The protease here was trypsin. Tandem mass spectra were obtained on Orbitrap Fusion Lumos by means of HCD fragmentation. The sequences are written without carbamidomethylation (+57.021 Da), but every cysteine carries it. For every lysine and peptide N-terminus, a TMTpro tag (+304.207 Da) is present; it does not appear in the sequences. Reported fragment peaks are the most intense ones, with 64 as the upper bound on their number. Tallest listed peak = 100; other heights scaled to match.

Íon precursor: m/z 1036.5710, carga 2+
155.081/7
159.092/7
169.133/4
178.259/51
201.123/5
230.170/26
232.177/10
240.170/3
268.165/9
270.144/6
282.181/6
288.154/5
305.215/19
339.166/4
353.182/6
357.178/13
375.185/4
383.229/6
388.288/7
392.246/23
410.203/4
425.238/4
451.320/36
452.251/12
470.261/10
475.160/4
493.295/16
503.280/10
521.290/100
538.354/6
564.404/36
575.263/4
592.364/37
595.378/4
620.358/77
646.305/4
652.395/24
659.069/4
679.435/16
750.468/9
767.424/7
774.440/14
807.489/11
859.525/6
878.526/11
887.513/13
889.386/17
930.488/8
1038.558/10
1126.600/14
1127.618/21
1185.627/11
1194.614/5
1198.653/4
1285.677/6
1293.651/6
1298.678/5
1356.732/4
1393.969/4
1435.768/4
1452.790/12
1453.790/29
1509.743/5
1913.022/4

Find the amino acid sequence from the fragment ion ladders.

The 2+ precursor ion, m/z 1036.5710, has neutral mass 2071.127 Da.

y series, read from the C-terminus, beginning at water plus a proton (19.018):
y1 451.320: +432.302 = K(+304.21)
y2 564.404: +113.084 = L/I
y3 679.435: +115.031 = D
y4 750.468: +71.033 = A
y5 807.489: +57.021 = G
y6 878.526: +71.037 = A
y7 1038.558: +160.032 = C(+57.02)
y8 1185.627: +147.069 = F
y(n) 1452.790: +267.163 = an unassigned stretch
From: last y ion; to: whole peptide (MH+); difference: 619.34 = a gap, perhaps E + W, after taking off the terminal +304.21

b-ion ladder, read starting at the N-terminus, from a single proton (1.007):
b1 392.246: +391.239 = S with the terminal +304.21
b2 521.290: +129.044 = E
b3 620.358: +99.068 = V
b(n) 887.513: +267.155 = an unassigned stretch
b(n) 1194.614: +307.101 = a gap, perhaps C(+57.02) + F

Combined: SEV(267.155 Da)FCAGADLK. These steps give only the mass of each gap. L = Leu or Ile.

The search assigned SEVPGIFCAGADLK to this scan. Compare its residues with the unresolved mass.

267.155 Da is PGI, whose residues add up to 267.158.
Peptide mass: 2071.127 Da (calculated).

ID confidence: 0.99
Ion assignments: 451.320 = y1; 564.404 = y2; 679.435 = y3; 750.468 = y4; 807.489 = y5; 878.526 = y6; 1038.558 = y7; 1185.627 = y8; 1452.790 = y11; 392.246 = b1; 521.290 = b2; 620.358 = b3; 887.513 = b6; 1194.614 = b8; 1435.768 = y11-17; 767.424 = y12-18^2; 503.280 = b2-18; 493.295 = a2; 592.364 = a3; 859.525 = a6; 155.081 = internal-PG; 268.165 = internal-PGI; 357.178 = internal-GADL; 575.263 = internal-PGIFC; 646.305 = internal-PGIFCA; 305.215 = intact tag